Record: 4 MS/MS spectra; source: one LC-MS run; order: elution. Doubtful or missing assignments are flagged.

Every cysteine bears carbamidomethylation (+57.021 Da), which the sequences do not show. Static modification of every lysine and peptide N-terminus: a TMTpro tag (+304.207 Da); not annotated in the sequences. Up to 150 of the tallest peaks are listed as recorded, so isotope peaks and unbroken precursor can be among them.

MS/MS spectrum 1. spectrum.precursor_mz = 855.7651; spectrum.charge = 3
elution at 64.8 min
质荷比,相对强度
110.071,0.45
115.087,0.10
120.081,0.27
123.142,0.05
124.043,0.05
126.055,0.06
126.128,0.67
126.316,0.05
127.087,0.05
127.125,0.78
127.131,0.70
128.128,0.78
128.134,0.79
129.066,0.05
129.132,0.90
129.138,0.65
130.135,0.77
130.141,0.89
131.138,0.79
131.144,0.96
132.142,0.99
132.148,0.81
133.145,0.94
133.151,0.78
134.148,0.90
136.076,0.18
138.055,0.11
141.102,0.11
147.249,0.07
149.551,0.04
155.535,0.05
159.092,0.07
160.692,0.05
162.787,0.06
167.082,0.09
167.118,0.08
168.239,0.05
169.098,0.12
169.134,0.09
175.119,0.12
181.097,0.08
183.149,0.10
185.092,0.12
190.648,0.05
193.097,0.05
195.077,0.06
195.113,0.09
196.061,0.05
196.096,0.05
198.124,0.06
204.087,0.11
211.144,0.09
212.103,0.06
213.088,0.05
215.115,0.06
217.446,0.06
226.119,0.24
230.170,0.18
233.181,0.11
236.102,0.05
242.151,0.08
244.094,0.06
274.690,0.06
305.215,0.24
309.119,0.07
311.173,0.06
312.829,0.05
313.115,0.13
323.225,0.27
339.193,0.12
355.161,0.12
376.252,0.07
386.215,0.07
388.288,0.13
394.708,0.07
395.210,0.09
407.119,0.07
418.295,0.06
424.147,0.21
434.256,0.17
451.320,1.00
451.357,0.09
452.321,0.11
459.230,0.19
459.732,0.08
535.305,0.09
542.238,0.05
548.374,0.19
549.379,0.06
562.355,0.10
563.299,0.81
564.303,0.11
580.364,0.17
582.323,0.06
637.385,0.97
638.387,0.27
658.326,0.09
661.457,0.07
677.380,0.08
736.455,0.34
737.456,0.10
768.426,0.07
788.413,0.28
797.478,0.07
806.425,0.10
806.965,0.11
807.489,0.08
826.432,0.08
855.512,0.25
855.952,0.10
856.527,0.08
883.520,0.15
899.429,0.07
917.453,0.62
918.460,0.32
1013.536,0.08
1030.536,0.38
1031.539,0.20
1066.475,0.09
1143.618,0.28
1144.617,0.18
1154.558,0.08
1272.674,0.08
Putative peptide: EEPQELLQS(+79.97)QDFVGEK selected as M+1 (98%)
Mods: phosphorylation on S9
Elemental formula: C97[13C]14H177N22[15N]4O40P
Calculated mass: 2563.2704 Da
Protein match: Arginyl-tRNA--protein transferase 1 (ATE1, O95260)
Protein's organism: Homo sapiens
Stretches of unproven order: P3-Q4, Q8-D11
Explained peaks: {"451.320": "y1", "132.142": "reporter", "637.385": "y3", "131.144": "reporter", "133.145": "reporter", "134.148": "reporter", "129.132": "reporter", "130.141": "reporter", "132.148": "reporter", "563.299": "b2", "128.134": "reporter", "131.138": "reporter", "133.151": "reporter", "128.128": "reporter", "127.125": "reporter", "130.135": "reporter", "127.131": "reporter", "126.128": "reporter", "129.138": "reporter", "917.453": "b5", "1030.536": "b6", "736.455": "y4", "918.460": "b5 M+1", "1143.618": "b7", "788.413": "b4", "638.387": "y3 M+1", "120.081": "imm(F)", "305.215": "cleaved tag", "226.119": "int(PQ)", "1031.539": "b6 M+1", "1144.617": "b7 M+1", "434.256": "b1", "580.364": "y2", "883.520": "y5", "355.161": "int(EPQ)", "564.303": "b2 M+1", "452.321": "y1 M+1", "562.355": "y2-H2O", "737.456": "y4 M+1", "535.305": "a2", "242.151": "int(LQ)", "244.094": "int(QD)", "198.124": "int(PQ-CO)"}

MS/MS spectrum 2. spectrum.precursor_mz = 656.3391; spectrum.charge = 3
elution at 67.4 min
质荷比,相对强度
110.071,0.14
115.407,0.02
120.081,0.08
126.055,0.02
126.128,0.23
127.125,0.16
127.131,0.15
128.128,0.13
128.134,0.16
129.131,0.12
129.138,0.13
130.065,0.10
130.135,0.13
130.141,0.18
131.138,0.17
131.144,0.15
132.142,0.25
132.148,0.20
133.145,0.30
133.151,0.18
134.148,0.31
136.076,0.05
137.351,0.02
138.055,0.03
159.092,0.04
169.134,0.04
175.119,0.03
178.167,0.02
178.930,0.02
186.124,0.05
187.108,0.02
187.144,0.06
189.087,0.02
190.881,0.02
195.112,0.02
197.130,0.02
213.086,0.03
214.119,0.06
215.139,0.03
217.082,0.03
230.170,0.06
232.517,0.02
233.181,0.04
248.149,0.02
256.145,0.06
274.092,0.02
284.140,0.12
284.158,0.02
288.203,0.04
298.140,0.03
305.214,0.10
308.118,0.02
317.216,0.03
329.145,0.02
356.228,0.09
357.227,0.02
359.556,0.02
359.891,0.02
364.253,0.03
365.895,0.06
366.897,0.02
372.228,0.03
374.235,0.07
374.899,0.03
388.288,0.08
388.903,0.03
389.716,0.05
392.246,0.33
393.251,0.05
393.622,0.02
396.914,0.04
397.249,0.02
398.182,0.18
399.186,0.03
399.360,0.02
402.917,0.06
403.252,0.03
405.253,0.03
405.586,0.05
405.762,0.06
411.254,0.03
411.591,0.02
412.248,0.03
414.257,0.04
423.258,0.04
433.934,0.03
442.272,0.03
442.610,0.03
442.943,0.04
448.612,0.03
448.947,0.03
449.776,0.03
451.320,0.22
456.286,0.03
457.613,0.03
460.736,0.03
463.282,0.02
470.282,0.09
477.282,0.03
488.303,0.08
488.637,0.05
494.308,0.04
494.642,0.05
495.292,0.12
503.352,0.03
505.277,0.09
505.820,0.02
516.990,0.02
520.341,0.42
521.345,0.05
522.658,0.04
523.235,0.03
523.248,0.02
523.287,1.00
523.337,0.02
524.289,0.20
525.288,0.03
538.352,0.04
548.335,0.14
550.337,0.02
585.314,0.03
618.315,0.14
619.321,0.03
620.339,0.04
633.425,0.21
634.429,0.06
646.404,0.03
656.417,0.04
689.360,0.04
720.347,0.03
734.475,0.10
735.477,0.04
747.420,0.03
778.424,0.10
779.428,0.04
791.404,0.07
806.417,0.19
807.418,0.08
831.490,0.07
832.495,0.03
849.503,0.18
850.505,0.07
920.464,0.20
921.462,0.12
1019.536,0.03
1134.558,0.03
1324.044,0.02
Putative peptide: SMPWNVDTLS(+79.97)K selected as M+1 (99%)
Mods: phosphorylation on S10
Elemental formula: C72[13C]14H139N16[15N]4O27PS
Calculated mass: 1964.9928 Da
Protein match: Hsp90 co-chaperone Cdc37 (CDC37, Q16543)
Protein's organism: Homo sapiens
Stretches of unproven order: T8-L9
Explained peaks: {"523.287": "b2", "520.341": "y2-H3PO4", "392.246": "b1", "134.148": "reporter", "133.145": "reporter", "132.142": "reporter", "126.128": "reporter", "451.320": "y1", "633.425": "y3-H3PO4", "920.464": "b5", "524.289": "b2 M+1", "132.148": "reporter", "806.417": "b4", "130.141": "reporter", "398.182": "int(PWN)", "849.503": "y5-H3PO4", "133.151": "reporter", "131.138": "reporter", "127.125": "reporter", "128.134": "reporter", "131.144": "reporter", "127.131": "reporter", "618.315": "y2", "129.138": "reporter", "130.135": "reporter", "128.128": "reporter", "495.292": "a2", "129.131": "reporter", "284.140": "int(PW)", "921.462": "b5 M+1", "734.475": "y4-H3PO4", "305.214": "cleaved tag", "778.424": "a4", "505.277": "b2-H2O", "807.418": "b4 M+1", "850.505": "y5-H3PO4 M+1", "187.144": "int(TL-CO)", "634.429": "y3-H3PO4 M+1", "256.145": "int(PW-CO)", "214.119": "int(NV)", "393.251": "b1 M+1", "186.124": "int(NV-CO)", "521.345": "y2-H3PO4 M+1", "735.477": "y4-H3PO4 M+1", "159.092": "imm(W)", "779.428": "a4 M+1", "620.339": "b3", "1019.536": "b6", "1134.558": "b7", "619.321": "y2 M+1", "317.216": "y3-H3PO4^2+", "215.139": "int(TL)", "525.288": "b2 M+2", "364.253": "a1", "217.082": "int(DT)", "399.186": "int(PWN) M+1", "197.130": "int(TL-H2O)", "329.145": "int(NVD)", "189.087": "int(DT-CO)"}

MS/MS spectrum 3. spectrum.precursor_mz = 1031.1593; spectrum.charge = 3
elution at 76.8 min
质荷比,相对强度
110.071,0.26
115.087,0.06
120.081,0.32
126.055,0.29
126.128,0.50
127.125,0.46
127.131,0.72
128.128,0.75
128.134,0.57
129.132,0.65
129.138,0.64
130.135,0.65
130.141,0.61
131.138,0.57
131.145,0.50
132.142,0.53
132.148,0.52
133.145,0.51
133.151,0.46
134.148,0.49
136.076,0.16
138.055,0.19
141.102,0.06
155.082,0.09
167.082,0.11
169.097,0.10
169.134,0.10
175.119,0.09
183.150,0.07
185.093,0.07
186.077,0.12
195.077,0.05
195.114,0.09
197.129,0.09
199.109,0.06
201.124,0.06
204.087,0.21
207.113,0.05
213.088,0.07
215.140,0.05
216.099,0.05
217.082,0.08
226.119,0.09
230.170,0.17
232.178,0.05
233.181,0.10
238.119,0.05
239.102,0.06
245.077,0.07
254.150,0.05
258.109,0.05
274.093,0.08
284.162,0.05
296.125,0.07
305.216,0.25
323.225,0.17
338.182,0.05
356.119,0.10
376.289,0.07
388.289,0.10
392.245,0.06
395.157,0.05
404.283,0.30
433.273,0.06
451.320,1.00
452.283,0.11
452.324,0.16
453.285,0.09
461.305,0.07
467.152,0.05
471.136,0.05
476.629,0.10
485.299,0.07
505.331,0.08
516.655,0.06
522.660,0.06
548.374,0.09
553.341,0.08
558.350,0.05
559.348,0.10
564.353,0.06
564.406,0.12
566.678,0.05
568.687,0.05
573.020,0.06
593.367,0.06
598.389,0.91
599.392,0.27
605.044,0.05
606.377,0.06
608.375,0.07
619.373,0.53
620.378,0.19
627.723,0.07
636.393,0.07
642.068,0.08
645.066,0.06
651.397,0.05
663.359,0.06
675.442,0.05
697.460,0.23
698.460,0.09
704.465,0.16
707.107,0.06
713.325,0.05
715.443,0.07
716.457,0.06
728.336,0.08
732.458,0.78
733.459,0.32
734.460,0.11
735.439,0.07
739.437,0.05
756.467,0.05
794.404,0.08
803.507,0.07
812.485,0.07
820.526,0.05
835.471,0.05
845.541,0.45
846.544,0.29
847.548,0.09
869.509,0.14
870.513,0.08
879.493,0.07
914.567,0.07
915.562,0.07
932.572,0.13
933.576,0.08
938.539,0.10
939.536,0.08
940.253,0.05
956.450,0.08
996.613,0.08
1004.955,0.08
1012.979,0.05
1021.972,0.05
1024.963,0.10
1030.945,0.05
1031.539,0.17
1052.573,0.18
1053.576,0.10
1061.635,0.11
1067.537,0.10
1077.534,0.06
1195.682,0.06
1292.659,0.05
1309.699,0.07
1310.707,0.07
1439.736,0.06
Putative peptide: VTNIISFDDEEDEQNS(+79.97)GDVFK selected as M+2 (99%)
Mods: phosphorylation on S16
Elemental formula: C118[13C]14H204N27[15N]4O51P
Calculated mass: 3088.4411 Da
Protein match: Sorting nexin-29 (SNX29, Q8TEQ0)
Protein's organism: Homo sapiens
Stretches of unproven order: F7-D9, E10-S16
Explained peaks: {"451.320": "y1", "598.389": "y2", "732.458": "b4", "128.128": "reporter", "127.131": "reporter", "129.132": "reporter", "130.135": "reporter", "129.138": "reporter", "130.141": "reporter", "128.134": "reporter", "131.138": "reporter", "132.142": "reporter", "619.373": "b3", "132.148": "reporter", "133.145": "reporter", "126.128": "reporter", "131.145": "reporter", "134.148": "reporter", "127.125": "reporter", "133.151": "reporter", "845.541": "b5", "733.459": "b4 M+1", "120.081": "imm(F)", "404.283": "b1", "846.544": "b5 M+1", "599.392": "y2 M+1", "305.216": "cleaved tag", "697.460": "y3", "620.378": "b3 M+1", "1052.573": "y7-H3PO4", "704.465": "a4", "452.324": "y1 M+1", "869.509": "y5", "932.572": "b6", "734.460": "b4 M+2", "1061.635": "b7-H2O", "1053.576": "y7-H3PO4 M+1", "698.460": "y3 M+1", "847.548": "b5 M+2", "505.331": "b2", "217.082": "int(DE-CO)", "933.576": "b6 M+1", "870.513": "y5 M+1", "245.077": "int(DE)", "914.567": "b6-H2O", "1309.699": "b9", "1310.707": "b9 M+1", "376.289": "a1", "812.485": "y4", "201.124": "int(IS)", "258.109": "int(EQ)", "216.099": "int(TN)", "1292.659": "b9-NH3"}

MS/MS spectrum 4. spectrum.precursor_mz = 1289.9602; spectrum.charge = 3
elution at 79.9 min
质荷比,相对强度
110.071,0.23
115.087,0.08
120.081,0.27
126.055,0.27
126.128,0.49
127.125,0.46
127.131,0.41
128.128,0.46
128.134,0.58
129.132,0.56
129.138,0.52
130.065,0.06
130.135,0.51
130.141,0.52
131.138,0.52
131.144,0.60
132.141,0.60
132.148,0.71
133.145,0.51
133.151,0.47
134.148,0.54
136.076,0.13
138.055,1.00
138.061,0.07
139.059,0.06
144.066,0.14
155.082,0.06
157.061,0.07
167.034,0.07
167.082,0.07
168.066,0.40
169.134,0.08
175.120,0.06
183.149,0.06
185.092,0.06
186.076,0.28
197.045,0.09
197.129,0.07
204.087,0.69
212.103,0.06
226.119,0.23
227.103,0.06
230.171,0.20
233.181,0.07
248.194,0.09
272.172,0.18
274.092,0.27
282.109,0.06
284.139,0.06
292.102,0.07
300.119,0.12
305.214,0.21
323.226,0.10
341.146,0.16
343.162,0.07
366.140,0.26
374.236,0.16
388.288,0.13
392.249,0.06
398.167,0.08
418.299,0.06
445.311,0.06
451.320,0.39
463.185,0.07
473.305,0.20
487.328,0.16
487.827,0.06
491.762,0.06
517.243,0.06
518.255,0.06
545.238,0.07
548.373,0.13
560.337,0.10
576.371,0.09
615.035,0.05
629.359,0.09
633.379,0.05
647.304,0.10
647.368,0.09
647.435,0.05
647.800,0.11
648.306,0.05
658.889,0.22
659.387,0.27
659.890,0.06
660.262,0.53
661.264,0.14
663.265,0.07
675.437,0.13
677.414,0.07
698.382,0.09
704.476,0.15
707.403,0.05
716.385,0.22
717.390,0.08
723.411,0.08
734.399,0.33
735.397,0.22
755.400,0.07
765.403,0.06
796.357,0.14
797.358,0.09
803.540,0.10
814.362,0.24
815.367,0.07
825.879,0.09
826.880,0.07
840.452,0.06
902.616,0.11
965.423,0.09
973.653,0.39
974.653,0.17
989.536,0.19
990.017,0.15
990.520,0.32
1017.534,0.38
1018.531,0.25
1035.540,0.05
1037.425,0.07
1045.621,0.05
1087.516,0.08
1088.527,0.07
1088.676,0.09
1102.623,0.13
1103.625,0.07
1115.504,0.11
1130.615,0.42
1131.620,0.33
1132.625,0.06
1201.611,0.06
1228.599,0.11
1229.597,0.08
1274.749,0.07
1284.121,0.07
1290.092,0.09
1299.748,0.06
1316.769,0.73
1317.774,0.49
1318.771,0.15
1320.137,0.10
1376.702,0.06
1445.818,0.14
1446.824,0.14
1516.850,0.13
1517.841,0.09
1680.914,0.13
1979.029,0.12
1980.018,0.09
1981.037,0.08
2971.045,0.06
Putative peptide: SVS(+79.97)SSPWLPQDGFDPSDYAEPMDAVVKPR selected as M+2 (35%); SVS(+79.97)SSPWLPQ(+0.98)DGFDPSDYAEPMDAVVKPR selected as M+1 (25%); SVSSS(+79.97)PWLPQDGFDPSDYAEPMDAVVKPR selected as M+2 (20%); S(+79.97)VSSSPWLPQDGFDPSDYAEPMDAVVKPR selected as M+2 (10%)
Protein match: Rho GTPase-activating protein 35 (ARHGAP35, Q9NRY4)
Protein's organism: Homo sapiens
Explained peaks under the best match: {"1316.769": "y9", "132.148": "reporter", "131.144": "reporter", "132.141": "reporter", "128.134": "reporter", "129.132": "reporter", "134.148": "reporter", "660.262": "int(PQDGFD)", "130.141": "reporter", "129.138": "reporter", "131.138": "reporter", "133.145": "reporter", "130.135": "reporter", "126.128": "reporter", "1317.774": "y9 M+1", "133.151": "reporter", "128.128": "reporter", "127.125": "reporter", "1130.615": "b8-H3PO4", "127.131": "reporter", "973.653": "y6", "1017.534": "b7-H3PO4", "1131.620": "b8-H3PO4 M+1", "734.399": "b5-H3PO4", "990.520": "y15^2+ M+1", "120.081": "imm(F)", "659.387": "y9^2+ M+1", "1018.531": "b7-H3PO4 M+1", "814.362": "b5-H2O", "735.397": "b5-H3PO4 M+1", "658.889": "y9^2+", "305.214": "cleaved tag", "473.305": "b2-H2O", "272.172": "y2", "974.653": "y6 M+1", "341.146": "int(PQD)", "487.328": "y6^2+", "704.476": "y3", "990.017": "y15^2+", "1318.771": "y9 M+2", "1445.818": "y10", "661.264": "int(PQDGFD) M+1", "1446.824": "y10 M+1", "1516.850": "y11", "136.076": "imm(Y)", "300.119": "int(DPS)", "1979.029": "y15", "1115.504": "b7", "1228.599": "b8", "902.616": "y5", "560.337": "b3-H3PO4", "803.540": "y4", "1517.841": "y11 M+1", "1088.676": "y7", "1980.018": "y15 M+1", "647.368": "b4-H3PO4", "1229.597": "b8 M+1", "1981.037": "y15 M+2", "398.167": "int(PQDG)", "723.411": "y10^2+", "1087.516": "a7", "545.238": "int(PQDGF)", "815.367": "b5-H2O M+1", "1088.527": "a7 M+1", "463.185": "int(PSDY)", "663.265": "int(PSDYAE)", "659.890": "y9^2+ M+2", "1299.748": "y9-NH3", "1132.625": "b8-H3PO4 M+2", "487.827": "y6^2+ M+1", "282.109": "int(DPS-H2O)", "840.452": "y12^2+", "392.249": "b1", "175.120": "y1"}

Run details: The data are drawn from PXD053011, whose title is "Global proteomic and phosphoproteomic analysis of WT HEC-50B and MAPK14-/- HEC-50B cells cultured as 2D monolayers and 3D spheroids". Species: Homo sapiens. CSK lysis, reduction/alkylation, LysC/trypsin digestion, TMTpro 16plex labelling, pooling, high pH reversed-phase fractionation, Fe-NTA phosphopeptide enrichment; nanoLC on Aurora C18, 100 min gradient, Orbitrap Exploris 480 turboTMTpro, HCD. Recorded for this sample: strain: HEC-50B; material: cells; time: 12 days culture; extract: phosphopeptides (Fe-NTA enrichment); mixed conditions: wild type and MAPK14 knockout, 2D monolayer and 3D spheroid; fraction: 4. The digesting enzyme was trypsin. The fragmentation method was HCD, and the measurements were made on Orbitrap Exploris 480.